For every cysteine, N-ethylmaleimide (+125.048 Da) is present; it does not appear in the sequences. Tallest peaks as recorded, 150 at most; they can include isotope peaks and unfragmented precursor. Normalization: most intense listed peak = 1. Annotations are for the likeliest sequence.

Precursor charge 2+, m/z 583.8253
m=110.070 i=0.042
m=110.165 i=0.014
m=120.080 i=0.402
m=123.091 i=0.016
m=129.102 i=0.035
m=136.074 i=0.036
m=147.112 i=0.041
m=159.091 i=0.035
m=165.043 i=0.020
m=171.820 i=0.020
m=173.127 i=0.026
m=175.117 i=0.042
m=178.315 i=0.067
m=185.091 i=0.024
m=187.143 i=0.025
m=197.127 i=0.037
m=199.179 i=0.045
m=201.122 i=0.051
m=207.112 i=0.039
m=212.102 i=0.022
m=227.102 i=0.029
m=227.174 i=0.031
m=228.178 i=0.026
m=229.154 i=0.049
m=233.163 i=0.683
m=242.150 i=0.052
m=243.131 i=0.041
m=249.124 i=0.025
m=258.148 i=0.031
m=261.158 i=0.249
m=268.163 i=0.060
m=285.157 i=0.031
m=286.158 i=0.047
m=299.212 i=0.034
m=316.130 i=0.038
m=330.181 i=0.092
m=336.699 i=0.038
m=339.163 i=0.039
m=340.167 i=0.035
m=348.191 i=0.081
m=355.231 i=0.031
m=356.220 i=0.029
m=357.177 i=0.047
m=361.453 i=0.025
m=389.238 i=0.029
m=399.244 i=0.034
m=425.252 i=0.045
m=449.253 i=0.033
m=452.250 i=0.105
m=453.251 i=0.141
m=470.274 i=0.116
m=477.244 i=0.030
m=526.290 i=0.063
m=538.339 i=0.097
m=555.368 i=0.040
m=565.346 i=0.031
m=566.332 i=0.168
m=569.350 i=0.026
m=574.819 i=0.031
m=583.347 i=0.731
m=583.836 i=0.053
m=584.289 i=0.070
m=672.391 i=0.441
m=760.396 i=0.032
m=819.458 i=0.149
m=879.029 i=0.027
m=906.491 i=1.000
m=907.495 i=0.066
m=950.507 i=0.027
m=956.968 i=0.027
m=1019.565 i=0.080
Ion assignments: y1 (147.112) | y3 (389.238) | y6 (672.391) | y6^2+ (336.699) | y7 (819.458) | y8 (906.491) | y9 (1019.565) | b2 (261.158) | b3 (348.191) | y1-H2O (129.102) | b3-H2O (330.181) | b4-H2O (477.244) | b7-H2O (760.396) | a2 (233.163) | p-H2O^2+ (574.819) | internal-LS-CO (173.127) | internal-PS (185.091) | internal-LS (201.122) | internal-LE (243.131) | immonium F (120.080) | y8 isotope (907.495)
Call: FLSFPSVLEK (99%)
PTMs: none
Elemental formula: C57H87N11O15
Error: -1.9 ppm
Explained intensity: 55%
Cleavages seen: 6 of 9
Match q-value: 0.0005
Stretches of unproven order: P5-V7, L8-E9

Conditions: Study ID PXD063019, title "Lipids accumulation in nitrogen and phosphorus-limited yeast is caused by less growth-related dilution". The study covers Yarrowia lipolytica and Rhodotorula toruloides. Experimental condition: strain: IFO0880; material: cells; method: label-free data-dependent acquisition, Orbitrap Fusion Lumos. Protein cleavage by trypsin. Precursor fragmentation: HCD.